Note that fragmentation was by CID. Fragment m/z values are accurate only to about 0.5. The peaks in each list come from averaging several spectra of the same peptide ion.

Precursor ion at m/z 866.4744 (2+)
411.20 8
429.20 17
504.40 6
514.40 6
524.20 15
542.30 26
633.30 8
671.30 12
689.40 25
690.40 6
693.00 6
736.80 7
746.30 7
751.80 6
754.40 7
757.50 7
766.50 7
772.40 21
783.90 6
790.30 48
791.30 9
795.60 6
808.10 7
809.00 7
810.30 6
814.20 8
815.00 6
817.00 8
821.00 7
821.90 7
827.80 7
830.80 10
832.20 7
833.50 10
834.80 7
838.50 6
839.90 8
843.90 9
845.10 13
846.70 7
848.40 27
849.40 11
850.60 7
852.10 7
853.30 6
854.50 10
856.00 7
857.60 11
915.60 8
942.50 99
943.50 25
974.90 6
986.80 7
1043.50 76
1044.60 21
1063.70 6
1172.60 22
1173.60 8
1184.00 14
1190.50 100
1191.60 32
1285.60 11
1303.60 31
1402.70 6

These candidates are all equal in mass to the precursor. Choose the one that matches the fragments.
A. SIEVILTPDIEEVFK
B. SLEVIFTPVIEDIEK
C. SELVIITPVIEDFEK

The answer is B. The counts of b and y ions that match are 7 for A, 15 for B and 6 for C.

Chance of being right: 99%
Fragment annotation: y4+ at 504.40, y5+ at 633.30, y6+ at 746.30, y8+ at 942.50, y9+ at 1043.50, y10+ at 1190.50, y11+ at 1303.60, y12+ at 1402.70, y13++ at 766.50, b4+ at 429.20, b5+ at 542.30, b6+ at 689.40, b7+ at 790.30, y10-H2O+ at 1172.60, y11-H2O+ at 1285.60, b4-H2O+ at 411.20, b5-H2O+ at 524.20, b6-H2O+ at 671.30, b7-H2O+ at 772.40, a5+ at 514.40, prec-H2O++ at 857.60, b6+ iso1 at 690.40, b7+ iso1 at 791.30, y8+ iso1 at 943.50, y9+ iso1 at 1044.60, y10-H2O+ iso1 at 1173.60, y10+ iso1 at 1191.60